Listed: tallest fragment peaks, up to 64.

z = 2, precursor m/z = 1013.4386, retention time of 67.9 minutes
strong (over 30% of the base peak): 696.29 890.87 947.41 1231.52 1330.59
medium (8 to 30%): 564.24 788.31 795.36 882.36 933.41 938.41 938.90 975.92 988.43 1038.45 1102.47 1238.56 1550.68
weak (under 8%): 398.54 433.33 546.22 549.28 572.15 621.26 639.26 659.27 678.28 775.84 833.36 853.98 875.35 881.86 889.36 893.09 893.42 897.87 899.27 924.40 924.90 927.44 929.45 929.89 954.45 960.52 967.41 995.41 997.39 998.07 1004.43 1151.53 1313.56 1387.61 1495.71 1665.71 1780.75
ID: REDEEESLNEVGYDDIGG
Certainty: 99%
Competing matches: none close
Chemical formula: C82H124N22O38
Precursor error: +8.9 ppm
Bonds covered: 13 of 17
Precursor neutral mass: 2024.863 Da
Peptide ends: one end was not made by the enzyme
Residues whose order the peaks leave open: R1-E5
Labelled peaks: y6-H2O at 621.26, y6 at 639.26, b5 at 659.27, y7-H2O at 678.28, y7 at 696.29, b13^2 at 775.84, b6 at 788.31, y8 at 795.36, b14^2 at 833.36, b7 at 875.35, b15-H2O^2 at 881.86, b15-NH3^2 at 882.36, b15^2 at 890.87, y9 at 924.40, b16-H2O^2 at 938.41, b16-NH3^2 at 938.90, b16^2 at 947.41, b17-NH3^2 at 967.41, b17^2 at 975.92, b8 at 988.43, parent-H2O^2 at 1004.43, y10 at 1038.45, b9 at 1102.47, y11 at 1151.53, b10 at 1231.52, y12 at 1238.56, b11-NH3 at 1313.56, b11 at 1330.59, b12 at 1387.61, b13 at 1550.68, b14 at 1665.71

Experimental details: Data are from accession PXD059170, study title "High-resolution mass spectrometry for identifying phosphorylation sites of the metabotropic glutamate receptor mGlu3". Derived from Homo sapiens. The sample: strain: HEK293F; material: purified mGlu3-beta-arrestin1-scFv30 protein complex; genotype: co-expression of FLAG-mGlu3, beta-arrestin1-scFv30 and GRK2; medium: SMM293-TII expression medium; time: 48 h post-transfection; extract: Fe-NTA phosphopeptide enrichment of tryptic digest. The sample was digested using trypsin. The measurements used Orbitrap Fusion as the mass spectrometer and CID for fragmentation.